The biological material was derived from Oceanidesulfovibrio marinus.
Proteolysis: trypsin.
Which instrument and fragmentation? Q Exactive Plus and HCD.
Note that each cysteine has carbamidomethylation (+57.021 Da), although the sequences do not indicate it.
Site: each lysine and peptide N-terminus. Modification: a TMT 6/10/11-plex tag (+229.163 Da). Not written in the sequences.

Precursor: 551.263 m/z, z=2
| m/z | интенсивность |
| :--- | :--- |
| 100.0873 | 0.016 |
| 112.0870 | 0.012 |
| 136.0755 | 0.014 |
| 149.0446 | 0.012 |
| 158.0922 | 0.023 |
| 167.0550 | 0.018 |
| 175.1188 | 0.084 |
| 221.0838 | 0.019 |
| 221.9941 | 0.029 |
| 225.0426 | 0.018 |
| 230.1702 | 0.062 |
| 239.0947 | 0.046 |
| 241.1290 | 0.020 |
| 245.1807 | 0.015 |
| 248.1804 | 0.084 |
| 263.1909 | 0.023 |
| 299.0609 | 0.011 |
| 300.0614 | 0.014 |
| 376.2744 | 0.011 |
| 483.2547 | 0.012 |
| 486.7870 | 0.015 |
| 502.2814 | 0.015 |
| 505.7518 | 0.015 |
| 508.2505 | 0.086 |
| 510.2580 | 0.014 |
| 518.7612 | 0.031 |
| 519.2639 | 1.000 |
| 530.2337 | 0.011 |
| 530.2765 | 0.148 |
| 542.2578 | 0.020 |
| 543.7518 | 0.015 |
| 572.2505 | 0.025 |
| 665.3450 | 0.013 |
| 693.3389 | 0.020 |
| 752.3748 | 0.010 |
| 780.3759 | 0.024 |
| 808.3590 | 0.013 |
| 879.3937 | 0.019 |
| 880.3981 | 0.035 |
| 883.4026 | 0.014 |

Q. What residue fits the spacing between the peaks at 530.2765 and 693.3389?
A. The residue matching the gap of 163.0624 is tyrosine (Y), residue mass 163.0633.

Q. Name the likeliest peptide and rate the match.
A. GAGDYSM(ox)R (confidence 99%)

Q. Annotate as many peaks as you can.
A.
y1	175.1188
y4	572.2505
b4	530.2765
b5	693.3389
b6	780.3759
y1-NH3	158.0922
y4-CH4SO	508.2505
a4	502.2814
a5	665.3450
a6	752.3748
precursor-CH4SO(2+)	519.2639
precursor-H2O(2+)	542.2578
R-NH3 immonium	112.0870
Y immonium	136.0755
tag ion	230.1702

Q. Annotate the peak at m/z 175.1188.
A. mz=175.1188; ion=y1; description=the last residue (R), charge 1+

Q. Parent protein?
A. Multidrug efflux RND transporter permease subunit (E8L03_16125, A0ABX6NIG8), residues 179 to 186 (shared; other genes: 1).

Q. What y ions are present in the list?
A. y1 and y4.